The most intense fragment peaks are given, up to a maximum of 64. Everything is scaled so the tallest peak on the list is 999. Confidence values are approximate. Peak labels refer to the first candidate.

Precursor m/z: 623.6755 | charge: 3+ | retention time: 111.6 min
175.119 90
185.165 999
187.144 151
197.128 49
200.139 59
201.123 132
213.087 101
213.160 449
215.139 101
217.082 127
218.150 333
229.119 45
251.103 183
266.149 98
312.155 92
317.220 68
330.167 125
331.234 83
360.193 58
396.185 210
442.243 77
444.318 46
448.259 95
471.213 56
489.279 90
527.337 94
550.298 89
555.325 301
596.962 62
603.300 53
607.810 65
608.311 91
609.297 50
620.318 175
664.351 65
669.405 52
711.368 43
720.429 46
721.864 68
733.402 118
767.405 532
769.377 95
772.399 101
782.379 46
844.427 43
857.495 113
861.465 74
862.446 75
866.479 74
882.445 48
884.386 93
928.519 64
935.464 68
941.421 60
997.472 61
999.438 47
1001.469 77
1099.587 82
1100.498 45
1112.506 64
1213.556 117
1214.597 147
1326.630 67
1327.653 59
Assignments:
- 185.165: a2
- 200.139: y2-H2O
- 201.123: y2-NH3
- 213.160: b2
- 218.150: y2
- 312.155: int ITD-H2O
- 330.167: int ITD
- 331.234: y3
- 444.318: y4
- 550.298: y10 2+
- 607.810: y11 2+
- 608.311: y11 2+ isotope
- 664.351: y12 2+
- 720.429: y6
- 721.864: y13 2+
- 772.399: y14 2+
- 857.495: y7
- 928.519: y8
- 1099.587: y10
Matches:
1. LVITDLDGNAHEFLIAK | confident, 99%
Formula: C85H137N21O26
Monoisotopic mass: 1868.0044 Da
Error: +0.2 ppm
Cleavages seen: 12 of 16
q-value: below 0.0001
From protein: DNA-directed RNA polymerase subunit beta' (rpoC, Q1LI21)
Residues: 1182-1198
Measured neutral mass: 1868.005 Da
Residues the ladder does not order: L1-V2, G8-N9, E12-F13, A16-K17

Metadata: The sample is from Cupriavidus metallidurans CH34. Sample conditions: medium: Tris-buffered mineral salt medium with sodium gluconate. Protease for the digest: trypsin. The instrument in this experiment was Orbitrap Exploris 480; ions were fragmented by HCD.